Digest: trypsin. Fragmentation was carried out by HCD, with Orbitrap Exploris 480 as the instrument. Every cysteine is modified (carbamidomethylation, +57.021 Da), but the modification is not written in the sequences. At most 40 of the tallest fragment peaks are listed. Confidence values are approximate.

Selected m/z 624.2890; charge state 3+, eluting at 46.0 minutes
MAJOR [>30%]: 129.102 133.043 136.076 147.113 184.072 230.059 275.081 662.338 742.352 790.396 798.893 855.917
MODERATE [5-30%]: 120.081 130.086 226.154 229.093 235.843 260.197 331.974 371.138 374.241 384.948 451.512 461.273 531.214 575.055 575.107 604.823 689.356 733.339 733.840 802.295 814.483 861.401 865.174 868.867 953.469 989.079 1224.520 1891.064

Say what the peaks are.
147.113  y1
260.197  y2
374.241  y3
461.273  y4
689.356  y6
953.469  y8
604.823  y10^2+
662.338  y11^2+
742.352  y12^2+
798.893  y13^2+
855.917  y14^2+
275.081  b2
129.102  y1-H2O
130.086  y1-NH3
733.840  y12-NH3^2+
371.138  b3-NH3
802.295  b6-NH3
133.043  a1
229.093  NN internal
136.076  imm. Y

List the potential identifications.
CNLCDRVYTNNSNLK, secure, 99%

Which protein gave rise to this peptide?
Zinc finger protein 665-like (LOC113509048, A0A7E5X671), residues 161 to 175; it is shared, with other genes numbering 1.

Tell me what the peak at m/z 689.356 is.
The peak at m/z 689.356 is assigned to y6, which represents the last 6 residues (NNSNLK), charge 1+.

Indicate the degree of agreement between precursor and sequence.
Compared with the calculated m/z (624.2893), the error amounts to -0.5 ppm.